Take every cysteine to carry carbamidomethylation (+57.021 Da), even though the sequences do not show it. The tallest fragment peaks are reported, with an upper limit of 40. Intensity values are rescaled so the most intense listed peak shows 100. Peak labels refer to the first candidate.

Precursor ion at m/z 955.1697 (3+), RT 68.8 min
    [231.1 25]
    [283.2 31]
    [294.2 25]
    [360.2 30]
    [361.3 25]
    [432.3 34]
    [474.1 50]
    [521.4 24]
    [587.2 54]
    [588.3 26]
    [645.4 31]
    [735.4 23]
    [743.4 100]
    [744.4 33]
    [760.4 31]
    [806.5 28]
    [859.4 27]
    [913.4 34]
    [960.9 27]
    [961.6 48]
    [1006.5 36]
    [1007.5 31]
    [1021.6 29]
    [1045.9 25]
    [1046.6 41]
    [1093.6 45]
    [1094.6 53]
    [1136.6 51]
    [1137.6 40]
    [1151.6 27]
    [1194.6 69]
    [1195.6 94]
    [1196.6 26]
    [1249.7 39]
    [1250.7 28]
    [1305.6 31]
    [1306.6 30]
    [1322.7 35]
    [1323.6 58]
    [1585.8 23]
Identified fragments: 294.2 [y2 +FK], 521.4 [y4 +NI], 735.4 [y6 +TL], 806.5 [y7 +A], 1021.6 [y9 +NT], 1136.6 [y10 +D], 1249.7 [y11 +L], 1151.6 [b11], 283.2 [b3-H2O], 1137.6 [y10 13C], 1250.7 [y11 13C]
Suggested sequence: DGKPLKDSPNVQTSFLDNTATLNIFK
Assignment confidence: very likely, 90%
Calculated monoisotopic mass: 2862.4763 Da
Precursor mass error: +3.8 ppm
Matched intensity: 23%
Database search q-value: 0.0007
Source protein: Titin (TTN, Q8WZ42)
Species: Homo sapiens
Observed mass: 2862.487 Da
Order taken from the database: D1-V11, Q12-F15, N18-T19, T21-L22, N23-I24, F25-K26

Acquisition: The biological material was derived from Homo sapiens. Experimental condition: material: skeletal muscle biopsy; clinical group: healthy (no neuromuscular disorder); extract: whole tissue protein lysate, tryptic digest. Digested with trypsin. Mass spectrometer Orbitrap Fusion Lumos, fragmentation HCD. Low-resolution MS/MS; allow 0.5 m/z on fragment masses.